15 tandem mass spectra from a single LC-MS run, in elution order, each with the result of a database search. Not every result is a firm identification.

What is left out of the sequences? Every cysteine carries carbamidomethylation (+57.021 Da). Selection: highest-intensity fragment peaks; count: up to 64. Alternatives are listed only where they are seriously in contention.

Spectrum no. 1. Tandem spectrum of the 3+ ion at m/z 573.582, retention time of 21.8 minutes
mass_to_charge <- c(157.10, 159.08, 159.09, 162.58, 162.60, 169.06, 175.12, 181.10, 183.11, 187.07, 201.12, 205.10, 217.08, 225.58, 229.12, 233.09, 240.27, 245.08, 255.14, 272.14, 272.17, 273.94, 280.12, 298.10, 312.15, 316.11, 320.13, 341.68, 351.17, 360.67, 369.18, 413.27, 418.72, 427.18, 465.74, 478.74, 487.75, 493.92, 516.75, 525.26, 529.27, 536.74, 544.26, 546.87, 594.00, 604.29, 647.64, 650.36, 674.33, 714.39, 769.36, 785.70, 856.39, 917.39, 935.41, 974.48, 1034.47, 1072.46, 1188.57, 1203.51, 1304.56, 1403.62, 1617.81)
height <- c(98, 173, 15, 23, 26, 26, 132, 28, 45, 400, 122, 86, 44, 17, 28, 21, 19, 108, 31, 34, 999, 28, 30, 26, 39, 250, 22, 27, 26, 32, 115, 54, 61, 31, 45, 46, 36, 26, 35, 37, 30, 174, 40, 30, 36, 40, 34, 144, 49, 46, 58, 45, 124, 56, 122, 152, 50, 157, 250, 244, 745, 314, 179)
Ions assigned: 159.08 -> a2+ | 169.06 -> b2-H2O+ | 175.12 -> y1+ | 183.11 -> internal VT-H2O | 187.07 -> b2+ | 201.12 -> internal VT | 205.10 -> internal TM-CO | 217.08 -> internal SE | 229.12 -> internal EV | 233.09 -> internal TM | 245.08 -> internal DE | 255.14 -> y2-NH3+ | 272.17 -> y2+ | 298.10 -> b3-H2O+ | 316.11 -> b3+ | 320.13 -> internal TMS | 487.75 -> y9-H3PO4++ | 536.74 -> y9++ | 769.36 -> y6+ | 856.39 -> y7+ | 974.48 -> y9-H3PO4+ | 1072.46 -> y9+ | 1203.51 -> y10+ | 1304.56 -> y11+ | 1403.62 -> y12+
Assignment: ADEVTMSESSKTT(+79.97)PR
Certainty: 0.70
Other possibilities: ADEVTMSESS(+79.97)KTTPR (0.15); ADEVTMSESSKT(+79.97)TPR (0.10)
The fragments leave the site open.
Protein match: Paralemmin-1 (LOC113110671, A0A6P6QBK8)

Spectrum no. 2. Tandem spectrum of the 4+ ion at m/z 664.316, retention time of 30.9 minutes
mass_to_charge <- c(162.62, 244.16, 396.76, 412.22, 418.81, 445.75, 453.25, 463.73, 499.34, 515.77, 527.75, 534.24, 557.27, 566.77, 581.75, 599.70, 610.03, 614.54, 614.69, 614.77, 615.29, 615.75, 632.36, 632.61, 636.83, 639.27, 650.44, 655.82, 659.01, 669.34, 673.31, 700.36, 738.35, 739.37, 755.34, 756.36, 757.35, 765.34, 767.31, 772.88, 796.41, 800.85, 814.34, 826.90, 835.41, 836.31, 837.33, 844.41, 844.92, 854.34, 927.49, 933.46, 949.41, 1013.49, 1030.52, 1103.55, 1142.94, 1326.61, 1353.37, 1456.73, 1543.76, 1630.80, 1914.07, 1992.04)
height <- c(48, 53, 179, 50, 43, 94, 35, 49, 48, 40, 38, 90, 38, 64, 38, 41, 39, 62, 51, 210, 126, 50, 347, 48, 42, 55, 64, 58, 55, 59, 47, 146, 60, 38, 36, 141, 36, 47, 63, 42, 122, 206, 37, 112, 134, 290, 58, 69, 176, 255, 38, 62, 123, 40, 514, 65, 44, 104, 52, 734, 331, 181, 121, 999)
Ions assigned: 453.25 -> b4-H3PO4+ | 463.73 -> b9-H3PO4++ | 515.77 -> y10++ | 669.34 -> b6-H3PO4+ | 700.36 -> y14++ | 756.36 -> b7-H3PO4+ | 767.31 -> b6+ | 796.41 -> y8+ | 835.41 -> y18-H2O++ | 844.41 -> y18++ | 854.34 -> b7+ | 933.46 -> y9+ | 949.41 -> b8-H2O+ | 1013.49 -> b10-H3PO4+ | 1030.52 -> y10+ | 1456.73 -> y15+ | 1543.76 -> y16+ | 1630.80 -> y17+
Assignment: RVQS(+79.97)TDSLGSSGGALQPHGLGGHNNK
Certainty: 0.70
Other possibilities: RVQST(+79.97)DSLGSSGGALQPHGLGGHNNK (0.20)
The fragments leave the site open.
Protein match: Rab GTPase-binding effector protein 1 (LOC113049772, A0A6P6K8G7)

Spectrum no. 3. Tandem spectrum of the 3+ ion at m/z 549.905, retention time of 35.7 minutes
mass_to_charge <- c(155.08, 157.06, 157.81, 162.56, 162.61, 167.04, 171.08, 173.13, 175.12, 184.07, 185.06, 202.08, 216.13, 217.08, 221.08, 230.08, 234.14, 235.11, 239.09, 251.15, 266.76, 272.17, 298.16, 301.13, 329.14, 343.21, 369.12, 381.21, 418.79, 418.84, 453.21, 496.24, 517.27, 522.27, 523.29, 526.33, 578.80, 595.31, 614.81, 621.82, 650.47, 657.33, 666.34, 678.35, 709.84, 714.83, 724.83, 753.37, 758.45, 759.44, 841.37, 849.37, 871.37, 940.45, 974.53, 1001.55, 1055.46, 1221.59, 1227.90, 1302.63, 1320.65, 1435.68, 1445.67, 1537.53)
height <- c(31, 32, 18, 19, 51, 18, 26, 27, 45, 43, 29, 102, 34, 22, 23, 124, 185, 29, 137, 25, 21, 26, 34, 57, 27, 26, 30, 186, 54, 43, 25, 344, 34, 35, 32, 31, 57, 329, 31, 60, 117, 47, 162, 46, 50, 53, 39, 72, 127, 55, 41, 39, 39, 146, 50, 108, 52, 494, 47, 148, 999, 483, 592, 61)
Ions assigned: 202.08 -> a2+ | 216.13 -> y2-H2O+ | 230.08 -> b2+ | 234.14 -> y2+ | 235.11 -> internal FS | 298.16 -> y5++ | 329.14 -> b3+ | 381.21 -> y3+ | 496.24 -> y4+ | 595.31 -> y5+ | 666.34 -> y6+ | 753.37 -> y7+ | 1221.59 -> y11-H3PO4+ | 1320.65 -> y12-H3PO4+ | 1435.68 -> y13-H3PO4+
Assignment: NDVS(+79.97)RENSAVDFSK
Certainty: 0.90
Other possibilities: NDVSRENS(+79.97)AVDFSK (0.10)
The fragments leave the site open.
Cleavages seen: 8 of 13; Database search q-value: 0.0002

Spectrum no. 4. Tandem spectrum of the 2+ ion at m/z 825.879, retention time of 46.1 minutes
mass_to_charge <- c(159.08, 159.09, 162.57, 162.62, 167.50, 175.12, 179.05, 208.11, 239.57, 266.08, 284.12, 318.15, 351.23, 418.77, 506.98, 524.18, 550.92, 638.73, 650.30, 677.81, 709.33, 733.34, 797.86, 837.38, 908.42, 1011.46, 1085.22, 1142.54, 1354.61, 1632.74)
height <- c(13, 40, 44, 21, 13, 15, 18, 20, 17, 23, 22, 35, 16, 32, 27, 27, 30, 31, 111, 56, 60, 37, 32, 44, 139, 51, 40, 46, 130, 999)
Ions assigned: 175.12 -> y1+ | 208.11 -> b2-H2O+ | 284.12 -> internal APD | 677.81 -> y12++ | 709.33 -> y6+ | 837.38 -> y7+ | 908.42 -> y8+ | 1142.54 -> y10+ | 1354.61 -> y12+
Assignment: QPAPDSFAQGGYEQR
Certainty: 0.90
Other possibilities: none close
Cleavages seen: 6 of 14; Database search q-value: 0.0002

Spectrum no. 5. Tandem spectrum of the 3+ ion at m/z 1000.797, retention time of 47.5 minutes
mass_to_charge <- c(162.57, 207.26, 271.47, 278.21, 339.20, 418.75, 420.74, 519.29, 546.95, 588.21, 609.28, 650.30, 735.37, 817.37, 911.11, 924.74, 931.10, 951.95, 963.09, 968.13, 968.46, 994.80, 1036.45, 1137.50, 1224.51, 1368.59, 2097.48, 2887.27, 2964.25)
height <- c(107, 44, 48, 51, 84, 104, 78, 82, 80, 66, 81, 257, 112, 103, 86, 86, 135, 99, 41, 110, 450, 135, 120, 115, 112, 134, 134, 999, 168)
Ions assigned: 339.20 -> b3+ | 519.29 -> y5+ | 735.37 -> y7+ | 968.13 -> p-H3PO4+++ | 994.80 -> p-H2O+++ | 1036.45 -> y10+ | 1137.50 -> y11+ | 1224.51 -> y12+ | 1368.59 -> y14+ | 2887.27 -> y27+
Assignment: IPQISSKKS(+79.97)PLEEDSGSTGEDTDSVASR
Certainty: 0.60
Other possibilities: IPQIS(+79.97)SKKSPLEEDSGSTGEDTDSVASR (0.15); IPQISS(+79.97)KKSPLEEDSGSTGEDTDSVASR (0.15)
The fragments leave the site open.
Protein match: Stromal interaction molecule 1-like isoform X1 (LOC113114907, A0A6P6QWL4)

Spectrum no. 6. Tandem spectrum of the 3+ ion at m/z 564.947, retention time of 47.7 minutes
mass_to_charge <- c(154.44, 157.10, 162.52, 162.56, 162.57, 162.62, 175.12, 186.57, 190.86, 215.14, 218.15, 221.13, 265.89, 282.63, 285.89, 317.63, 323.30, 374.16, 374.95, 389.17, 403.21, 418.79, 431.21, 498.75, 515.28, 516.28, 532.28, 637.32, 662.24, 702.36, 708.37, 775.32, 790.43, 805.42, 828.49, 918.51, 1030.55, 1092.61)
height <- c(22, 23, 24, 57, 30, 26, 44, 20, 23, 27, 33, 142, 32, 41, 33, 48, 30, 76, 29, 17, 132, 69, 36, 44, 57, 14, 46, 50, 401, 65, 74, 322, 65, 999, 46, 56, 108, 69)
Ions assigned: 175.12 -> y1+ | 282.63 -> b5-H3PO4++ | 403.21 -> y7++ | 532.28 -> p-H3PO4+++ | 637.32 -> y5+ | 662.24 -> b5+ | 708.37 -> y6+ | 775.32 -> b6+ | 790.43 -> b7-H3PO4+ | 805.42 -> y7+ | 918.51 -> y8+
Assignment: RNS(+79.97)SHLLPAEAVYR
Certainty: 0.50
Other possibilities: RNSS(+79.97)HLLPAEAVYR (0.40)
The fragments leave the site open.
Protein match: Diacylglycerol kinase (dgkza, A0A6P6PPG7)

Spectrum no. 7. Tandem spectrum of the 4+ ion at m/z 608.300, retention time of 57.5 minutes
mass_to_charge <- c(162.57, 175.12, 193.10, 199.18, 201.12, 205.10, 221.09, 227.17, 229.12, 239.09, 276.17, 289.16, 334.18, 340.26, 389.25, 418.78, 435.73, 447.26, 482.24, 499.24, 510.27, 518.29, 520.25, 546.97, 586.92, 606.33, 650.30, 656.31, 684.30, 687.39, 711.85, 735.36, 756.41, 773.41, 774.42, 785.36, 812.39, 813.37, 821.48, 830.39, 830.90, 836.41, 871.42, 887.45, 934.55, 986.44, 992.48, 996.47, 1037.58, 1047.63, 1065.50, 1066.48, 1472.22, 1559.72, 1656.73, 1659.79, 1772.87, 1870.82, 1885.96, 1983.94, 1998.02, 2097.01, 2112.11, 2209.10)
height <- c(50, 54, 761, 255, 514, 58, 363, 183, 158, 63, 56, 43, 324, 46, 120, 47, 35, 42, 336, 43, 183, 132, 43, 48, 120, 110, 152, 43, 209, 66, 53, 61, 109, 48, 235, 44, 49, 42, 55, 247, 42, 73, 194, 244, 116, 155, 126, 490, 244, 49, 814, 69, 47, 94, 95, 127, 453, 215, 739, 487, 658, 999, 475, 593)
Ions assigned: 175.12 -> y1+ | 193.10 -> a2+ | 199.18 -> internal LL-CO | 221.09 -> b2+ | 227.17 -> internal LL | 334.18 -> b3+ | 340.26 -> internal LLL | 447.26 -> b4+ | 482.24 -> y4+ | 684.30 -> y6+ | 812.39 -> y7+ | 830.39 -> y15-H3PO4++ | 992.48 -> y17++ | 996.47 -> y9+ | 1065.50 -> y10-H3PO4+ | 1656.73 -> y14+ | 1659.79 -> y15-H3PO4+ | 1772.87 -> y16-H3PO4+ | 1870.82 -> y16+ | 1885.96 -> y17-H3PO4+ | 1983.94 -> y17+ | 2097.01 -> y18+ | 2112.11 -> y19-H3PO4+
Assignment: GYLLLLTHNNKS(+79.97)PSKSDYGSR
Certainty: 0.80
Other possibilities: GYLLLLT(+79.97)HNNKSPSKSDYGSR (0.15)
The fragments leave the site open.
Protein match: Vacuolar protein sorting-associated protein 11 homolog (LOC113074651, A0A6P6N4K4)

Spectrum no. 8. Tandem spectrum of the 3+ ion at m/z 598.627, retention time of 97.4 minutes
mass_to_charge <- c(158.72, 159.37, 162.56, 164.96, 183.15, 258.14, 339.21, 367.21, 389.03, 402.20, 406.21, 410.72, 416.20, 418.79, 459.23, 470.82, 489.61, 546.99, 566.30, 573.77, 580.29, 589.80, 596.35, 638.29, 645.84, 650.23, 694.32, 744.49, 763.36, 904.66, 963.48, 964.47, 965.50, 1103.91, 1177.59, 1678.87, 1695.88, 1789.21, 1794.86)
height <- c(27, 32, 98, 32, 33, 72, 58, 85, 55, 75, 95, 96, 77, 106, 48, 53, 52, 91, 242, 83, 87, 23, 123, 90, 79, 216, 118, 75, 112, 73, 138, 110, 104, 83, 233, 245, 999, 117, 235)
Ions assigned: 258.14 -> y2-NH3+ | 339.21 -> b3-H3PO4+ | 367.21 -> b7-H3PO4++ | 406.21 -> y3+ | 410.72 -> b8-H3PO4++ | 416.20 -> b7++ | 573.77 -> b10++ | 596.35 -> b6-H3PO4+ | 638.29 -> b11++ | 645.84 -> b12-H3PO4++ | 694.32 -> b6+ | 763.36 -> y6+ | 963.48 -> y8+ | 1177.59 -> b11-H3PO4+
Assignment: RLS(+79.97)SVAHSIDEIMQK
Certainty: 0.75
Other possibilities: RLSS(+79.97)VAHSIDEIMQK (0.25)
The fragments leave the site open.
Protein match: Guanine nucleotide exchange factor DBS-like isoform X1 (LOC113108104, A0A6P6Q3A5)

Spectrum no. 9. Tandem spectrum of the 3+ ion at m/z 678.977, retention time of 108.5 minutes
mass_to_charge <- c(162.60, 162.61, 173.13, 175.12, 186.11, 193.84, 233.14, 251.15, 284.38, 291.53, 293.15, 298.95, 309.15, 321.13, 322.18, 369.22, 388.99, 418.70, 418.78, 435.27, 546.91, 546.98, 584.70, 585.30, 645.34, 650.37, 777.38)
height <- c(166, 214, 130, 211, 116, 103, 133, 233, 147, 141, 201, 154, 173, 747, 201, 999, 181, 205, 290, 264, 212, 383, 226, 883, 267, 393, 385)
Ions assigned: 175.12 -> y1+ | 251.15 -> b2+ | 322.18 -> b3+ | 369.22 -> y3+ | 435.27 -> b4+ | 645.34 -> y5+
Assignment: LHALPQTMS(+79.97)AEMFEPPR
Certainty: 0.70
Other possibilities: LHALPQT(+79.97)MSAEMFEPPR (0.20)
The fragments leave the site open.
Protein match: SH3 and multiple ankyrin repeat domains protein 3 (shank3a, A0A6P6RBZ3)

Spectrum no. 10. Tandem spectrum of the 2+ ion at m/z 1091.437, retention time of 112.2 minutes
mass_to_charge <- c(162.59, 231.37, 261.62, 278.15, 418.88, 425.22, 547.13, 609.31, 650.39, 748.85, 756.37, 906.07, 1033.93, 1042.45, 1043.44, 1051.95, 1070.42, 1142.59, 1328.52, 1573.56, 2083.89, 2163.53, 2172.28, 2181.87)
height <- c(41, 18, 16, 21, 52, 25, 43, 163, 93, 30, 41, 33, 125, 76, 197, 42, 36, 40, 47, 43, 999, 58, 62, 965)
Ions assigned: 278.15 -> y2+ | 425.22 -> y3+ | 609.31 -> y5+ | 756.37 -> y6+ | 1033.93 -> y16++ | 1042.45 -> p-H3PO4++ | 1328.52 -> b11-H3PO4+ | 1573.56 -> b12+ | 2181.87 -> p+
Assignment: DELDDERS(+79.97)QEEFPSFMK
Certainty: 0.90
Other possibilities: none close
Cleavages seen: 5 of 16; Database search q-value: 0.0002

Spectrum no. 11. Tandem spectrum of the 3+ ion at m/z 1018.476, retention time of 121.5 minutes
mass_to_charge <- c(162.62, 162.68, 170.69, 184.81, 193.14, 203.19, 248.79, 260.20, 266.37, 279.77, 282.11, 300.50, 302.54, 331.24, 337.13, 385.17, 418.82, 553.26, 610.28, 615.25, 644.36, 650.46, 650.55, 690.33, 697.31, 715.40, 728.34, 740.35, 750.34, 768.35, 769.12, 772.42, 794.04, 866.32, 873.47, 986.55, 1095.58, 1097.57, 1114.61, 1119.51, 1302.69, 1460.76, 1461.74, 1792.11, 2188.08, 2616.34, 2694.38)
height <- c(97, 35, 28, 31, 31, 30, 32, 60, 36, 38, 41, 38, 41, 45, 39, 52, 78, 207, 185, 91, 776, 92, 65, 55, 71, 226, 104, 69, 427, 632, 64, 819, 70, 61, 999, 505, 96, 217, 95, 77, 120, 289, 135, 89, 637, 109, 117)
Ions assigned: 260.20 -> y2+ | 331.24 -> y3+ | 385.17 -> internal APSE | 553.26 -> b6-H3PO4+ | 610.28 -> b7-H3PO4+ | 644.36 -> y6+ | 697.31 -> b8-H3PO4+ | 715.40 -> y7+ | 768.35 -> b9-H3PO4+ | 772.42 -> y8+ | 866.32 -> b9+ | 873.47 -> y9+ | 986.55 -> y10+ | 1097.57 -> y11-NH3+ | 1114.61 -> y11+ | 1302.69 -> y13+ | 1460.76 -> y15+ | 2188.08 -> y22+
Assignment: SAS(+79.97)PDLGSAPGSMNQISASTQLTGAPSEALK
Certainty: 0.50
Other possibilities: S(+79.97)ASPDLGSAPGSMNQISASTQLTGAPSEALK (0.40)
The fragments leave the site open.
Protein match: Caprin-1-like isoform X1 (LOC113118478, A0A6P6RE99)

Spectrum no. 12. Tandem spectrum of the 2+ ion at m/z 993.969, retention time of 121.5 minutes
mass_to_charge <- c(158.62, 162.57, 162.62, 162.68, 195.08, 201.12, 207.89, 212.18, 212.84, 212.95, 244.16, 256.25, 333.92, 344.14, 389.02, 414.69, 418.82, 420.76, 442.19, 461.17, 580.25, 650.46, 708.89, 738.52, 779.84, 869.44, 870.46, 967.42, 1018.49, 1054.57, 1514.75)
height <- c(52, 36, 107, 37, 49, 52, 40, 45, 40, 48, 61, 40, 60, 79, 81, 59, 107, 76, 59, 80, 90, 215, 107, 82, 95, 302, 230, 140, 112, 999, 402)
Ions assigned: 201.12 -> a2+ | 244.16 -> y2+ | 344.14 -> b3+ | 708.89 -> y14-H3PO4++ | 1054.57 -> y10+ | 1514.75 -> y14+
Assignment: DLDEPS(+79.97)PVPAVEEATLPK
Certainty: 0.60
Other possibilities: none close

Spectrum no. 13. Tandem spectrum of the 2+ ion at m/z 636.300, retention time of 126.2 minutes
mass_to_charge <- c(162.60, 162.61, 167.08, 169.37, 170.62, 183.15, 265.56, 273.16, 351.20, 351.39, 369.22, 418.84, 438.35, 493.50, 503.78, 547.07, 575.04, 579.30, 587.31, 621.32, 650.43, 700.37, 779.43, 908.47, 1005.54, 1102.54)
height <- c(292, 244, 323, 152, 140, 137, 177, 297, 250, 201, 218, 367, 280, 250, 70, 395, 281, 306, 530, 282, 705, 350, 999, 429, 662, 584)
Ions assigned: 351.20 -> y3+ | 587.31 -> p-H3PO4++ | 779.43 -> y7+ | 908.47 -> y8+ | 1005.54 -> y9+
Assignment: VS(+79.97)PESLDIFGK
Certainty: 0.90
Other possibilities: none close
Cleavages seen: 4 of 10; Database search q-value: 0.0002; Protein match: non-specific serine/threonine protein kinase (LOC113077738, A0A6P6N9R8)

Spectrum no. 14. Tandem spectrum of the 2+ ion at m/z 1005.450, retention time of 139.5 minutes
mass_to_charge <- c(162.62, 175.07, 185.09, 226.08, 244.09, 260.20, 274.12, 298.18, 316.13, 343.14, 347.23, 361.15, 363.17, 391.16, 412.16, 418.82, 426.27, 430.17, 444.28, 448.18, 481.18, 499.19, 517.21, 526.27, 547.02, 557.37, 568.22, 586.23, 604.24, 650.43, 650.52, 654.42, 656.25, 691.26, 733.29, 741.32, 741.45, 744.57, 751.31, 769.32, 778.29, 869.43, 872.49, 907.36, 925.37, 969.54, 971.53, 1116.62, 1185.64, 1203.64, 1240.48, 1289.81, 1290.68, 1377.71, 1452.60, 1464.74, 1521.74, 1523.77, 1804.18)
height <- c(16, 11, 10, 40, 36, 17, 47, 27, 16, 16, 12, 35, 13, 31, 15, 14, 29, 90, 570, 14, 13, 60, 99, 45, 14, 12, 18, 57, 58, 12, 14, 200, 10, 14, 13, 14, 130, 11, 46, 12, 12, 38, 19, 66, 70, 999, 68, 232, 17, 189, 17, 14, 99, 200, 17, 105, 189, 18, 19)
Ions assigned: 175.07 -> b2+ | 185.09 -> internal SP | 244.09 -> b3-H3PO4+ | 260.20 -> y2+ | 298.18 -> internal SPI | 316.13 -> internal PMS | 347.23 -> y3+ | 391.16 -> b4-H3PO4+ | 426.27 -> y4-H2O+ | 444.28 -> y4+ | 448.18 -> b5-H3PO4+ | 526.27 -> internal PMSPI | 557.37 -> y5+ | 654.42 -> y6+ | 741.45 -> y7+ | 869.43 -> y17-H3PO4++ | 872.49 -> y8+ | 969.54 -> y9+ | 1116.62 -> y10+ | 1185.64 -> y11-H2O+ | 1203.64 -> y11+ | 1290.68 -> y12+ | 1377.71 -> y13+ | 1464.74 -> y14+ | 1521.74 -> y15+
Assignment: SSS(+79.97)FGSSSSFPMSPIPSIK
Certainty: 0.95
Other possibilities: none close
Cleavages seen: 15 of 18; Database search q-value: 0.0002; Protein match: Plectin (pleca, A0A6P6RJX3)

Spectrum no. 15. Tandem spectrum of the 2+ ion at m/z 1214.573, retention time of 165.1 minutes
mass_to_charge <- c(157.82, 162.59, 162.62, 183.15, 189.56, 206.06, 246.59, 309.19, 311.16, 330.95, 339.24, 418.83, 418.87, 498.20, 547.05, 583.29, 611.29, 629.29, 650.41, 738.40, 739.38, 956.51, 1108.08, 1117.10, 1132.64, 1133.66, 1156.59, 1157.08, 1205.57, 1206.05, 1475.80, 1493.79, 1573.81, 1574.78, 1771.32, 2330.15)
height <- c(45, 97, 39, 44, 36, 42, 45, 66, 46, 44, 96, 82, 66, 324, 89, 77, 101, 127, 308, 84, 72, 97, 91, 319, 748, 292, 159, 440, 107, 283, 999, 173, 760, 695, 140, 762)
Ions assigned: 339.24 -> internal PLK | 629.29 -> b6-H3PO4+ | 738.40 -> y5+ | 956.51 -> y15++ | 1132.64 -> y9+ | 1205.57 -> p-H2O++ | 1206.05 -> p-NH3++ | 1475.80 -> y12-H3PO4+ | 1573.81 -> y12+
Assignment: EYGS(+79.97)PLKPYT(+79.97)PVVVTLWYR
Certainty: 0.90
Other possibilities: none close
Cleavages seen: 4 of 18

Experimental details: This one is from Carassius carassius. The study asks how protein phosphorylation in the brain and liver of the anoxia-tolerant crucian carp changes during anoxia and reoxygenation. Fish were kept 5 days in normoxia, 5 days in anoxia, or 5 days in anoxia followed by 1 day of reoxygenation, and phosphopeptides were quantified label-free. This deposit holds only brain runs. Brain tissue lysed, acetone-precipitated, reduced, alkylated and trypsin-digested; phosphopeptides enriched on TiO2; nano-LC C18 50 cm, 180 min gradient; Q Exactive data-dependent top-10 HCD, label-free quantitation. The sample: material: brain; extract: phosphopeptides (TiO2 enrichment). Enzyme used for proteolysis: trypsin. The instrument in this experiment was Q Exactive.